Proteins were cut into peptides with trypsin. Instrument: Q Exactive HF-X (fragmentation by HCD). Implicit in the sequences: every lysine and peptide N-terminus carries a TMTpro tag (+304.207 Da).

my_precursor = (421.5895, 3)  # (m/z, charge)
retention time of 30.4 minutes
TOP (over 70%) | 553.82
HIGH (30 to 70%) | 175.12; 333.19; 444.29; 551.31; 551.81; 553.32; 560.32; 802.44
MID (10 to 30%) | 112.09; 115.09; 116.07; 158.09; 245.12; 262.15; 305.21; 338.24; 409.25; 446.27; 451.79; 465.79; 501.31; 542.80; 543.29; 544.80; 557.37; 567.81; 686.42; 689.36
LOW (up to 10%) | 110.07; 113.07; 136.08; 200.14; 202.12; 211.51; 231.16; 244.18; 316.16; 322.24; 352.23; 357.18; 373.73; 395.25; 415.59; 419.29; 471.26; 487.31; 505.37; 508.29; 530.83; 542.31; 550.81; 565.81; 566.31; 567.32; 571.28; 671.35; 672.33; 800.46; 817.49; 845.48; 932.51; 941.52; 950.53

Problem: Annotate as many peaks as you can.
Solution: 175.12 is y1 +R, 262.15 is y2 +S, 333.19 is y3 +A, 446.27 is y4 +L, 560.32 is y5 +N, 689.36 is y6 +E, 802.44 is y7 +L, 231.16 is b1^2 +R, 352.23 is b3^2 +LE, 817.49 is b4 +N, 409.25 is b4^2, 465.79 is b5^2 +L, 501.31 is b6^2 +A, 158.09 is y1-17, 245.12 is y2-17, 316.16 is y3-17, 542.31 is y5-18, 543.29 is y5-17, 671.35 is y6-18, 672.33 is y6-17, 557.37 is b2-17, 686.42 is b3-17, 800.46 is b4-17, 415.59 is precursor-18^3, 357.18 is int(LEN), 112.09 is immonium R-17, 305.21 is whole tag

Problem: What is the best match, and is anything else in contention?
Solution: {"RLENLASR": 0.99}

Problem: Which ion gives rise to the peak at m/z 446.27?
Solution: The peak at m/z 446.27 is y4: the last 4 residues (LASR), charge 1+.

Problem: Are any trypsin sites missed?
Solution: No cut occurred after R1, so the count is 1.